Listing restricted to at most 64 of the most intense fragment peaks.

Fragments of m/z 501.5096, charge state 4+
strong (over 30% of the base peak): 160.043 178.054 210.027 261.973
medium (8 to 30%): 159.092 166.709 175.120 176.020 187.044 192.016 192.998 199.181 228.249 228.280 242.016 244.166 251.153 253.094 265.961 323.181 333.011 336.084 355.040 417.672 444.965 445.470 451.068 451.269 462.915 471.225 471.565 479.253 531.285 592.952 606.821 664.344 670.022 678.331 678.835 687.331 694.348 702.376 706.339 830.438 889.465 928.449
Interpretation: LLHDIHSEDIQGH[Carbamidomethyl]LYR (confidence 0.85); or another sequence or form (confidence 0.15)
Modified residues: carbamidomethylation on H13
Precursor error: +3.6 ppm
Intensity explained: 22%
Backbone bonds with an ion: 8 of 15
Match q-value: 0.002
Neutral mass: 2002.009 Da
Fragment ions: {"175.12": "y1", "199.18": "a2", "323.18": "y4^2+", "444.97": "y14^4+", "451.27": "y3", "471.23": "y11^3+", "479.25": "b4", "592.95": "y14^3+", "702.38": "y5", "706.34": "y11^2+", "830.44": "y6"}

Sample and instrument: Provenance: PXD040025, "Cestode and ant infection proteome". Species sampled: Temnothorax nylanderi. The sample was digested using trypsin. For these measurements the instrument was Q Exactive HF and fragmentation was done by HCD.